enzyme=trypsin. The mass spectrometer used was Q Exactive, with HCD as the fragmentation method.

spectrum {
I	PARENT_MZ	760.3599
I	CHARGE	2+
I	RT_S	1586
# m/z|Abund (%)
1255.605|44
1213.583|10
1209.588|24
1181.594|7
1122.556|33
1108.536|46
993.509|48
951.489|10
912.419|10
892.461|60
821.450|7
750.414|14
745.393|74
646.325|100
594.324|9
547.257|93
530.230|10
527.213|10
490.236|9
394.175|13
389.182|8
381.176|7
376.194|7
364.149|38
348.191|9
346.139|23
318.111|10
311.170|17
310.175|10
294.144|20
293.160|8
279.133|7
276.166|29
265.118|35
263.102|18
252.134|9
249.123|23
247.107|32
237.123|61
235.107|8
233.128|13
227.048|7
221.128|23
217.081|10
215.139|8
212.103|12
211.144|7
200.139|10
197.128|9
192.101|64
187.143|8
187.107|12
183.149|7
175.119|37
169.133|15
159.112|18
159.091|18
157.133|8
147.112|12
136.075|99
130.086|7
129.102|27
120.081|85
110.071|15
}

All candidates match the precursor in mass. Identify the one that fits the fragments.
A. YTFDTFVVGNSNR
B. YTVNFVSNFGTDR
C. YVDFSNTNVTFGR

A, YTFDTFVVGNSNR. Ion types: b and y; matched: 12 for A, 3 for B and 1 for C.

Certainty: 0.99
Fragment matches:
646.33 → y6
136.08 → immonium Y
547.26 → y5
120.08 → immonium F
745.39 → y7
237.12 → a2
892.46 → y8
993.51 → y9
1108.54 → y10
1255.61 → y11
364.15 → int TFD
175.12 → y1
265.12 → b2
247.11 → b2-H2O
346.14 → int TFD-H2O
221.13 → int TF-CO
249.12 → int TF
263.10 → int FD
394.18 → b3-H2O
217.08 → int DT
527.21 → b4
530.23 → y5-NH3
490.24 → y4
348.19 → int TFV
235.11 → int FD-CO
376.19 → y3